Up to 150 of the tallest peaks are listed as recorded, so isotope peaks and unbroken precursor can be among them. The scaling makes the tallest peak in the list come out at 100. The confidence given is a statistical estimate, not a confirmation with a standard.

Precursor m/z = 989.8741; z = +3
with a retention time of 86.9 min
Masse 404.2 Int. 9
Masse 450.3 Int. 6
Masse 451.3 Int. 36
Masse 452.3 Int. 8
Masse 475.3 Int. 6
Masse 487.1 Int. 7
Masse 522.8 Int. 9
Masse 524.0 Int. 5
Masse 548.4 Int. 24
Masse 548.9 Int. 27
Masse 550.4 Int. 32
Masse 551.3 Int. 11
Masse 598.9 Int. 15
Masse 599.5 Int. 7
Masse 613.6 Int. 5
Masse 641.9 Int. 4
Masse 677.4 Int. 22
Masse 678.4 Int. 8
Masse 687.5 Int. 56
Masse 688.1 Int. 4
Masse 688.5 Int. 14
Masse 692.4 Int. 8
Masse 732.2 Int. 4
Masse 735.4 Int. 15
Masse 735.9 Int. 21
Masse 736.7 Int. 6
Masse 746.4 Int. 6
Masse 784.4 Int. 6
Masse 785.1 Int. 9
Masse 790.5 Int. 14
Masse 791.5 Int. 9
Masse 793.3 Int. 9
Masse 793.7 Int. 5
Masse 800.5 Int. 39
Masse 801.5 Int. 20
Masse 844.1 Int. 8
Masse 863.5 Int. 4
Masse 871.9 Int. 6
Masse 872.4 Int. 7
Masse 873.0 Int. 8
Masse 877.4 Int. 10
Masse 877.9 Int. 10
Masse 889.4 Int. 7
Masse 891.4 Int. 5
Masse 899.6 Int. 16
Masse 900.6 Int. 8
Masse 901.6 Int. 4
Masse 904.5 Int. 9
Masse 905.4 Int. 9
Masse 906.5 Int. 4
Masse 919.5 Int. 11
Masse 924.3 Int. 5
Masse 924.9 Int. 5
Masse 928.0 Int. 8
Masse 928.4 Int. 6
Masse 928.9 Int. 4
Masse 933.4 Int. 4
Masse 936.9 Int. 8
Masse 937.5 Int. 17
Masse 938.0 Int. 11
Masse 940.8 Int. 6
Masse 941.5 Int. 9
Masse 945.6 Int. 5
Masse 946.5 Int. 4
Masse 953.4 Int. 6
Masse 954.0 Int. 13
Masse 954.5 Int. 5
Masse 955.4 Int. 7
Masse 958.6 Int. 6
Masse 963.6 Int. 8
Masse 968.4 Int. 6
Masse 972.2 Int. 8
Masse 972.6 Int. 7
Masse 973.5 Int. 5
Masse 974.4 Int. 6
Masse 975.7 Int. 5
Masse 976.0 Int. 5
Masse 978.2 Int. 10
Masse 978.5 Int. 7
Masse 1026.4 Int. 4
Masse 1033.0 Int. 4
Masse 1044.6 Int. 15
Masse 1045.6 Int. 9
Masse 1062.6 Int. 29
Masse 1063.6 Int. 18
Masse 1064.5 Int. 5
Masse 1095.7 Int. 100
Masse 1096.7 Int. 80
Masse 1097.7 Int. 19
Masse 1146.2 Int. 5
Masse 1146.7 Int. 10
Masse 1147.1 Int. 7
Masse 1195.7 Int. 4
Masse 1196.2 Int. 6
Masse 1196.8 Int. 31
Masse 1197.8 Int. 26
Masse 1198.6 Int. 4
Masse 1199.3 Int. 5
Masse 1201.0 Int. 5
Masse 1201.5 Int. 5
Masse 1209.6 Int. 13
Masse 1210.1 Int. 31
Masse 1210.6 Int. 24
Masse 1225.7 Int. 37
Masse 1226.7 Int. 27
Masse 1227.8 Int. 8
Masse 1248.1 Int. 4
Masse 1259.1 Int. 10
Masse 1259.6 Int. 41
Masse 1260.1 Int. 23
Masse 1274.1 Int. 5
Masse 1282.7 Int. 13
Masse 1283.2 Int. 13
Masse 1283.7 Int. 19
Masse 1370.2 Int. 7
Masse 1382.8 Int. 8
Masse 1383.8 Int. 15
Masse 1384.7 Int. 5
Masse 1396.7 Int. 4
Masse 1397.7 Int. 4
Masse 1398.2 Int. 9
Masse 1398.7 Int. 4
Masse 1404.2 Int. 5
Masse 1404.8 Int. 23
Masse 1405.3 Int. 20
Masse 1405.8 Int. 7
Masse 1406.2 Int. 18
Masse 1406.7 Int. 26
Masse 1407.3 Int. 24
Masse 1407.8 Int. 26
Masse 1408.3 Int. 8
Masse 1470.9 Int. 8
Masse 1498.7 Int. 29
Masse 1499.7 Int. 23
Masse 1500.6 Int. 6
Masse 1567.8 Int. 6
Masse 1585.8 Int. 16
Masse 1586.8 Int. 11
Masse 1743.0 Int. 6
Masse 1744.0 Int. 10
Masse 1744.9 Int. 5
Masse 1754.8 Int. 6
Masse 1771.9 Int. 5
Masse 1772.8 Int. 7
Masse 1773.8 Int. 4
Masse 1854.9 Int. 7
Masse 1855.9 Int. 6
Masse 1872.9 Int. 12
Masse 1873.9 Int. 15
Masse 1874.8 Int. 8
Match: (+304.21)-VASDINSAYGTDSWTPVVLHVK(+304.21)
Confidence: 0.99
Modified residues: a TMTpro tag on the N-terminus and a TMTpro tag on K22; Formula: C122[13C]14H213N29[15N]4O40; Calculated mass: 2966.5999 Da; Mass error: +0.2 ppm; Taxon: Streptomyces formicae; Stretches of unproven order: S3-D4, S7-A8, G10-T11, P16-V17
Marked peaks: 451.3 (y1) | 550.4 (y2) | 687.5 (y3) | 800.5 (y4) | 899.6 (y5) | 1095.7 (y7) | 548.4 (y7 2+) | 1196.8 (y8) | 598.9 (y8 2+) | 1382.8 (y9) | 1743.0 (y13) | 871.9 (y13 2+) | 954.0 (y14 2+) | 1146.2 (y18 2+) | 1283.2 (y21 2+) | 404.2 (b1) | 475.3 (b2) | 677.4 (b4) | 790.5 (b5) | 904.5 (b6) | 1062.6 (b8) | 1225.7 (b9) | 1383.8 (b11) | 1498.7 (b12) | 1585.8 (b13) | 1771.9 (b14) | 1872.9 (b15) | 1210.1 (b20 2+) | 1259.6 (b21 2+) | 1044.6 (b8-H2O) | 1754.8 (b14-NH3) | 877.4 (b14-H2O 2+) | 1854.9 (b15-H2O) | 692.4 (b11 2+ or y9 2+) | 793.3 (b13 2+ or y11 2+) | 452.3 (y1 isotope) | 551.3 (y2 isotope) | 678.4 (b4 isotope) | 791.5 (b5 isotope) | 801.5 (y4 isotope) | 900.6 (y5 isotope) | 1063.6 (b8 isotope) | 1096.7 (y7 isotope) | 1197.8 (y8 isotope) | 1226.7 (b9 isotope) | 1384.7 (b11 isotope) | 1499.7 (b12 isotope) | 1586.8 (b13 isotope) | 1772.8 (b14 isotope) | 1873.9 (b15 isotope)

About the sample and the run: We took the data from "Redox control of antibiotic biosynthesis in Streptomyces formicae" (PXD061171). Biological source: Streptomyces formicae. Conditions of this sample: material: whole-cell biomass; medium: SFM agar; time: 5 days growth. Digested with trypsin. Tandem mass spectra were obtained on Orbitrap Eclipse by means of CID fragmentation. Low-resolution MS/MS; allow 0.5 m/z on fragment masses.